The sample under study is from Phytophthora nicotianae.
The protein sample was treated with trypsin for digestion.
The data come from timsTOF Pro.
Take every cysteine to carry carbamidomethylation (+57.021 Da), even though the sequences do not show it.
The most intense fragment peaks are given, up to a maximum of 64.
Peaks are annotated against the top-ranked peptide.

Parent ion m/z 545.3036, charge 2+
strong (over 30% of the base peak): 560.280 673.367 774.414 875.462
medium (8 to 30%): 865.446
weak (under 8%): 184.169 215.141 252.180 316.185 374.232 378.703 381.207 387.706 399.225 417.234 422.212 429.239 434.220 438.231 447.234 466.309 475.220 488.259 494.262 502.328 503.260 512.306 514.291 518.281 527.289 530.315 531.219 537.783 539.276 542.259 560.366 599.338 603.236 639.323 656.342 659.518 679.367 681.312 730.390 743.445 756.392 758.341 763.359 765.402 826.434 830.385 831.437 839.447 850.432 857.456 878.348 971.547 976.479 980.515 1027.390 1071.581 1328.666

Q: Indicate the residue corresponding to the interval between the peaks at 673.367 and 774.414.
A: For a gap of 101.047, the match is threonine (T), with residue mass 101.048.

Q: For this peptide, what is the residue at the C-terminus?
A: Arginine, i.e. R.

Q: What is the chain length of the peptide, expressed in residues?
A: Peptide length = 10 residues.

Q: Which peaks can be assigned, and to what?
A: 503.260 = y4; 560.280 = y5 +G; 673.367 = y6 +L; 774.414 = y7 +T; 387.706 = y7++; 875.462 = y8 +T; 438.231 = y8++; 215.141 = b2 +TL; 316.185 = b3 +T; 417.234 = b4 +T; 530.315 = b5 +L; 542.259 = y5-H2O; 656.342 = y6-NH3; 756.392 = y7-H2O; 378.703 = y7-H2O++; 857.456 = y8-H2O; 399.225 = b4-H2O; 512.306 = b5-H2O; 826.434 = b8-H2O; 502.328 = a5

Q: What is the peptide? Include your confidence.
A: TLTTLGEQAR
Probability correct: 99%

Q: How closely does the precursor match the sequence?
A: Since the calculated m/z is 545.2986, the error works out to +9.2 ppm.

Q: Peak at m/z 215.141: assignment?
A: m/z 215.141 is b2: the first 2 residues (TL), charge 1+.